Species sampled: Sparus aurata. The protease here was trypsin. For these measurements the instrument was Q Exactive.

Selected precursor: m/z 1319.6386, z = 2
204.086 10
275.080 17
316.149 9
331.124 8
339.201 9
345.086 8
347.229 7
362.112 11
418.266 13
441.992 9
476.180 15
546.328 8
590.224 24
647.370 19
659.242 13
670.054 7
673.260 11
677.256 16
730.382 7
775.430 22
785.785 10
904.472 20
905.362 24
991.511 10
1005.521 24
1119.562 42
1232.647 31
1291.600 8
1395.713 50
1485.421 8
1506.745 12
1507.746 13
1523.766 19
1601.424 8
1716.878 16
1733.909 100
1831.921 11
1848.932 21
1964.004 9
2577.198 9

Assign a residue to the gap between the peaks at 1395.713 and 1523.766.
Between the peaks lies a gap of 128.053, matching glutamine (Q), for which the residue mass is 128.059.

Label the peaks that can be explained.
347.229 (y3+), 418.266 (y4+), 546.328 (y5+), 647.370 (y6+), 775.430 (y7+), 904.472 (y8+), 1005.521 (y9+), 1119.562 (y10+), 1232.647 (y11+), 1395.713 (y12+), 1523.766 (y13+), 1733.909 (y15+), 1848.932 (y16+), 316.149 (b3+), 590.224 (b5+), 677.256 (b6+), 905.362 (b8+), 1506.745 (y13-NH3+), 1716.878 (y15-NH3+), 1831.921 (y16-NH3+), 659.242 (b6-H2O+), 275.080 (NC[+57.0215] internal), 331.124 (ESN internal), 339.201 (PLQ internal), 362.112 (SNC[+57.0215] internal), 476.180 (C[+57.0215]SLD internal), 1507.746 (y13-NH3+ 13C)

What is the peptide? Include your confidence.
VESNC[+57.0215]SLDPLQYLNTEQTQATVK
Match confidence: 99%